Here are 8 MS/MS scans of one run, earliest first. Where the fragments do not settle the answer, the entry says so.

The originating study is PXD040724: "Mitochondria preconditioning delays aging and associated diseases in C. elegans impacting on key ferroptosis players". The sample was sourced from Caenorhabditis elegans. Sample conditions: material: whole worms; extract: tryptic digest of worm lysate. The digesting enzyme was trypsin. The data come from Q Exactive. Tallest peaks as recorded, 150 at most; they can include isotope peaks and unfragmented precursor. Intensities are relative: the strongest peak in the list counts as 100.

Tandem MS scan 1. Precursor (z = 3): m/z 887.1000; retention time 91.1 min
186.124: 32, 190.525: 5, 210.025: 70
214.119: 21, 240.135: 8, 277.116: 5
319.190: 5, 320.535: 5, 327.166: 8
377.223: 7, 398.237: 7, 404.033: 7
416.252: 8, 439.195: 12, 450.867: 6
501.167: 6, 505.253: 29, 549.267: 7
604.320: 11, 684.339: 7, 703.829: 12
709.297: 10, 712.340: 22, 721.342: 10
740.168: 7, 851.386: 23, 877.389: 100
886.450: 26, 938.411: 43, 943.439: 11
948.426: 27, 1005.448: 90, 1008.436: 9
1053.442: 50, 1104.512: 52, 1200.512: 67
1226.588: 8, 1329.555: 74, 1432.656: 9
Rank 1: NVGSLDKNDPSVGTGIVGAPAC(+57.02)GDVMK isolated at M+1, probable
Fragment assignments: 186.124 a2; 214.119 b2; 240.135 internal-APA; 377.223 y3; 439.195 y8++; 549.267 y5; 684.339 b14-NH3++; 709.297 y6; 712.340 b15-H2O++; 721.342 b15++; 877.389 y8; 943.439 b9; 948.426 y9; 1005.448 y10; 1104.512 y11; 1226.588 b12

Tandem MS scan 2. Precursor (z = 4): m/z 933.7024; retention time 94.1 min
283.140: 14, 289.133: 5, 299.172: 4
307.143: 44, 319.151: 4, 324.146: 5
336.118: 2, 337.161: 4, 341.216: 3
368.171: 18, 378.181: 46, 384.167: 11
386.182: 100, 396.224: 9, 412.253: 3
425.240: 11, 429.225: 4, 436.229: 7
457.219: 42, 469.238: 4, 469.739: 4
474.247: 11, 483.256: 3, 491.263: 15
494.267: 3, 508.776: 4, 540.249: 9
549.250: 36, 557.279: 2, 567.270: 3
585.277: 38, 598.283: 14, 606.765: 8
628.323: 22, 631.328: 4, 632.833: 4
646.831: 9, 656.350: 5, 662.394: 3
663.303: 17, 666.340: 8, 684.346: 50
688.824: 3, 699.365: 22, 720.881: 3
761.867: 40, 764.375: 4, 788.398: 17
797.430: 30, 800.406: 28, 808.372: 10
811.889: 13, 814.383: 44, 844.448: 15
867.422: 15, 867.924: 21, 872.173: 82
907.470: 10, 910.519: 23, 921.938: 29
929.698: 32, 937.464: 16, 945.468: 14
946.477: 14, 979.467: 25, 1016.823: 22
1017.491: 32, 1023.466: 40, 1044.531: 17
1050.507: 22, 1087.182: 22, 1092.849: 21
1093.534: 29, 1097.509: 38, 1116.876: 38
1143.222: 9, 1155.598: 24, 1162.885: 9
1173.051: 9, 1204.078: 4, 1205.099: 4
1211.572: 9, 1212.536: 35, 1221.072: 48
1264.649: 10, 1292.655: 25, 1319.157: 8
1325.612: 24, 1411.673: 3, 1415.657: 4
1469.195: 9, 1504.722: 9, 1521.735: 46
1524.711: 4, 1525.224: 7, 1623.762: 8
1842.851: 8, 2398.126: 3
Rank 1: TFHAQVIIMNHPGQISN(+0.98)GYTPVLDC(+57.02)HTAHIAC(+57.02)K, probable; TFHAQVIIMNHPGQ(+0.98)ISNGYTPVLDC(+57.02)HTAHIAC(+57.02)K, outside chance
Fragment assignments, taking the likeliest candidate: 283.140 internal-PGQ; 289.133 y2-H2O; 299.172 internal-AQV; 307.143 y2; 336.118 internal-N(+0.98)GY; 337.161 internal-HAQ; 341.216 internal-QVI; 368.171 b3-H2O; 378.181 y3; 386.182 b3; 396.224 internal-PGQI; 412.253 internal-AQVI; 425.240 internal-PVLD; 429.225 a4; 436.229 internal-HAQV; 457.219 b4; 469.238 y8++; 469.739 y8++ isotope; 474.247 y4-NH3; 483.256 internal-PGQIS; 491.263 y4; 540.249 y9-H2O++; 549.250 y9++; 557.279 a5; 567.270 b5-H2O; 585.277 b5; 598.283 internal-PGQISN(+0.98); 606.765 y10++; 628.323 y5; 646.831 b11++; 656.350 a6; 663.303 y11++; 666.340 b6-H2O; 684.346 b6; 699.365 y6; 797.430 b7; 800.406 y7; 811.889 y14++; 844.448 b15++; 910.519 b8; 921.938 y16++; 937.464 y8; 945.468 b17++; 1016.823 y27+++; 1097.509 y9; 1155.598 b10; 1204.078 b22++; 1211.572 y22-H2O++; 1212.536 y10; 1292.655 b11; 1325.612 y11; 1504.722 y13-NH3; 1521.735 y13; 1524.711 y27++; 1525.224 y27++ isotope; 1842.851 y16

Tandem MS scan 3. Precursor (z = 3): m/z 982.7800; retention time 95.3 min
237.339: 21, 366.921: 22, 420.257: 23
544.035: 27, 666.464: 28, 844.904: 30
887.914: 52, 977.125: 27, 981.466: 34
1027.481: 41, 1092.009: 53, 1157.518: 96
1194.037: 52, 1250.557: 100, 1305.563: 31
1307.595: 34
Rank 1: GMGSLDAMEAHASSQDRYFTAESDQIK isolated at M+1, uncertain
Fragment assignments: 887.914 y15++; 1027.481 y18++; 1092.009 y19++; 1157.518 y20++; 1250.557 y22++

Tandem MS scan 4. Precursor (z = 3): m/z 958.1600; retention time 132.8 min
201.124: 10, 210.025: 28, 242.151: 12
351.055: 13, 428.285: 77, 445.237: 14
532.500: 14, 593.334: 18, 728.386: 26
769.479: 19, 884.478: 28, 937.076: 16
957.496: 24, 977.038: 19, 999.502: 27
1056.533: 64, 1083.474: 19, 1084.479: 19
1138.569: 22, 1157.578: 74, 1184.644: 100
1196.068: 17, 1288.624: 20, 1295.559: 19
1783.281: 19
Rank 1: SKIVDILQSQGEITAMTGDGVNDAPALK isolated at M+1, favoured; SKIVDILQSQ(+0.98)GEITAMTGDGVNDAPALK, outside chance; SKIVDILQ(+0.98)SQGEITAMTGDGVNDAPALK, outside chance
Fragment assignments, taking the likeliest candidate: 242.151 internal-LQ; 428.285 b4; 728.386 y7; 769.479 b7; 884.478 y9; 999.502 y10; 1056.533 y11; 1157.578 y12; 1288.624 y13

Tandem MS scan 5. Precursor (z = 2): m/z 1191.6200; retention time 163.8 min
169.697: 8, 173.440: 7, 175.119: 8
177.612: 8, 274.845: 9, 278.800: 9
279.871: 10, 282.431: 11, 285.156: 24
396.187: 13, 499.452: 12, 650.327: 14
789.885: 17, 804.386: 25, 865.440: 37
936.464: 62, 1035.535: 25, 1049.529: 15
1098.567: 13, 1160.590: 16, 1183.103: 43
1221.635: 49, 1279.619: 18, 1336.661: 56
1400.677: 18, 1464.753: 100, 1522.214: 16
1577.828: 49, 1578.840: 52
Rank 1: GVQYLNEIKDSVVAGFQWATR isolated at M+1, probable
Fragment assignments: 175.119 y1; 285.156 b3; 804.386 b7; 936.464 y8; 1035.535 y9; 1160.590 b10; 1221.635 y11; 1336.661 y12; 1464.753 y13; 1577.828 y14; 1578.840 y14 isotope

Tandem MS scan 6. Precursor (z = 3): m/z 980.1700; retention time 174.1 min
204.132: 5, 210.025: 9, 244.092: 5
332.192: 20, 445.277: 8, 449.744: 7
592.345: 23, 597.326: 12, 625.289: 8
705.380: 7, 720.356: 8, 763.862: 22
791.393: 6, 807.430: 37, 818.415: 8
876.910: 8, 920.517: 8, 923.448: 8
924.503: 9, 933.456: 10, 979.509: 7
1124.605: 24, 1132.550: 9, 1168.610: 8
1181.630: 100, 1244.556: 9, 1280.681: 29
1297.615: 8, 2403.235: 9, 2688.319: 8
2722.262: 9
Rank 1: LPKEEIVDTNGAGDAFVGGFLSQFIQGK isolated at M+1, favoured; LPKEEIVDTN(+0.98)GAGDAFVGGFLSQFIQGK, outside chance
Fragment assignments, taking the likeliest candidate: 204.132 y2; 244.092 internal-AGD; 332.192 y3; 445.277 y4; 592.345 y5; 597.326 b5; 705.380 y13-H2O++; 720.356 b14++; 807.430 y7; 920.517 y8; 924.503 b8; 1124.605 y10; 1181.630 y11; 1280.681 y12

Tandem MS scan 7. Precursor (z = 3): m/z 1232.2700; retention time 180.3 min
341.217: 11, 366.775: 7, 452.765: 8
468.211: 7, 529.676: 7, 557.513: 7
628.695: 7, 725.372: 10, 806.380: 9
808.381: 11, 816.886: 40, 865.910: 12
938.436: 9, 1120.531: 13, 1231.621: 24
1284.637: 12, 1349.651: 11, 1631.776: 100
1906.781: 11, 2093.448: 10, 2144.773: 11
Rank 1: TTDFVELTNPATNEVIAM(+15.99)VPNATQAEMQAAVDSAK isolated at M+1, uncertain
Fragment assignments: 806.380 b7; 865.910 y17++; 1120.531 y11; 1349.651 y13; 1631.776 y16

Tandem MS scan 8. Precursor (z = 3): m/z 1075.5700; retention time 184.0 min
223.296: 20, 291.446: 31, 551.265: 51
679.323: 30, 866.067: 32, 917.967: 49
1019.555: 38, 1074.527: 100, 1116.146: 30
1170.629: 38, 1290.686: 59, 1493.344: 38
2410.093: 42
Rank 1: AVGESVAKPLQYYSNNLVASLNLIQMC(+57.02)LK isolated at M+1, uncertain
Fragment assignments: 551.265 y4; 679.323 y5; 917.967 b17++; 1290.686 y11